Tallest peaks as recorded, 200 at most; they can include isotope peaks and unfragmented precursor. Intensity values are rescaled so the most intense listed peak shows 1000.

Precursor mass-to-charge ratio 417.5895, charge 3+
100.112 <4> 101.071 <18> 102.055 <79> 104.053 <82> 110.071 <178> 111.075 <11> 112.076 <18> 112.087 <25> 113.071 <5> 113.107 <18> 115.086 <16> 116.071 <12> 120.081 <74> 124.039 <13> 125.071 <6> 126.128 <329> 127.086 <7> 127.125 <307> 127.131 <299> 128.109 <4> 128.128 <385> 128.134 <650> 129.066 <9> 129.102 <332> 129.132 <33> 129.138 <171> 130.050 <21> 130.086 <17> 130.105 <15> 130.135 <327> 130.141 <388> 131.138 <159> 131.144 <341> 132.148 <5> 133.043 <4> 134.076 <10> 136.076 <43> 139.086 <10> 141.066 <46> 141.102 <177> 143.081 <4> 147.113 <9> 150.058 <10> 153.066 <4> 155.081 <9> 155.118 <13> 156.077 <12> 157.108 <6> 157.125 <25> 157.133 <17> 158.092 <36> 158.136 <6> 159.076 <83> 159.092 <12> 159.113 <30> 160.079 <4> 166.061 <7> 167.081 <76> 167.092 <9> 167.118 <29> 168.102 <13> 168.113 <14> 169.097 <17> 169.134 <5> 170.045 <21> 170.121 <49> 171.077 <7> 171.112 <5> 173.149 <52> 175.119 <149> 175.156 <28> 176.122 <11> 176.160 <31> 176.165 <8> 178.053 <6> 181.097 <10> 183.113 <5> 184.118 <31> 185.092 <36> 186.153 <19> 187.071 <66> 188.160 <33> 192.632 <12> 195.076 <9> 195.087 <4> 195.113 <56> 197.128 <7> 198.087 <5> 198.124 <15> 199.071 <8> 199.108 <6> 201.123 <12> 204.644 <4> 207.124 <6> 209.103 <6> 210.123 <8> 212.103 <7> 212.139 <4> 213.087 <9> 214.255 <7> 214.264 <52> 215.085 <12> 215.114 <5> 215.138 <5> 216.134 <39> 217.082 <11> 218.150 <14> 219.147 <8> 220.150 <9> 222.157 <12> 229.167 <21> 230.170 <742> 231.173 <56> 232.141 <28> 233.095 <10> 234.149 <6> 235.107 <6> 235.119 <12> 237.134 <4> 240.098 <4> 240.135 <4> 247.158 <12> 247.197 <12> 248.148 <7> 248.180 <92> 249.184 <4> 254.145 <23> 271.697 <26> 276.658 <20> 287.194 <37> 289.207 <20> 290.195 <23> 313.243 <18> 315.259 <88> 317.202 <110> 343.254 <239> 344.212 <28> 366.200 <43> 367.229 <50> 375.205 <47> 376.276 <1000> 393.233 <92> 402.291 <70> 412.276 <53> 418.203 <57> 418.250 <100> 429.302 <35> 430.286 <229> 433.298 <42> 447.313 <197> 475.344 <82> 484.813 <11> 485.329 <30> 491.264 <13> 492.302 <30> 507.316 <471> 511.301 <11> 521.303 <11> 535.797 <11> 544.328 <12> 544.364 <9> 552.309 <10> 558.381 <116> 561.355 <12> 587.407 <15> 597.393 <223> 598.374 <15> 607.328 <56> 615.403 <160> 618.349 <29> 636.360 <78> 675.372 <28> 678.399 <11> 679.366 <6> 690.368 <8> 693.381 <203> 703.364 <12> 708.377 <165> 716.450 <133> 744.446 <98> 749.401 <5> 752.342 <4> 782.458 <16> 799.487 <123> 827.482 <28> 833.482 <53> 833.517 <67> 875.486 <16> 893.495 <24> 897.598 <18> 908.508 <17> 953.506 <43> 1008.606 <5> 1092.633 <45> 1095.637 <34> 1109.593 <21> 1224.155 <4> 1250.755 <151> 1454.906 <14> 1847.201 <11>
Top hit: K[TMT6plex]SLEGMK[TMT6plex], 45%; [TMT6plex]-KSLEGMK[TMT6plex], 10%
Positional isomers that this scan does not fully resolve.
Peak assignments (top candidate): 376.276 -> y1+ | 507.316 -> y2+ | 693.381 -> y4+ | 893.495 -> y6+ | 558.381 -> b3+ | 344.212 -> b4++ | 744.446 -> b5+ | 875.486 -> b6+ | 675.372 -> y4-H2O+ | 716.450 -> a5+ | 1250.755 -> precursor+ | 102.055 -> imm(E) | 104.053 -> imm(M) | 230.170 -> cleaved tag | 126.128 -> reporter ion | 127.125 -> reporter ion | 127.131 -> reporter ion | 128.128 -> reporter ion | 128.134 -> reporter ion | 129.132 -> reporter ion | 129.138 -> reporter ion | 130.135 -> reporter ion | 130.141 -> reporter ion | 131.138 -> reporter ion | 131.144 -> reporter ion | 132.148 -> reporter ion 13C | 231.173 -> cleaved tag 13C

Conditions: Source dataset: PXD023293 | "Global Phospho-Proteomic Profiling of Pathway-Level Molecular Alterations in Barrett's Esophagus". Source species: Homo sapiens. Biopsies lysed in 8 M urea, homogenized, reduced/alkylated, trypsin digested, TMT-11plex labelled and pooled; offline reverse-phase fractionation (discovery cohort); TiO2 phosphopeptide enrichment; Easy nLC 1200 nanoflow LC on Q Exactive HF-X, HCD; MaxQuant search. Experimental condition: material: esophageal biopsy; multiplexed: Barrett's esophagus, paired adjacent normal and non-Barrett's control biopsies. Proteolysis: trypsin. MS/MS acquired on Q Exactive HF-X. The peak lists were processed by MaxQuant, which moves fragments of known charge to their 1+ m/z.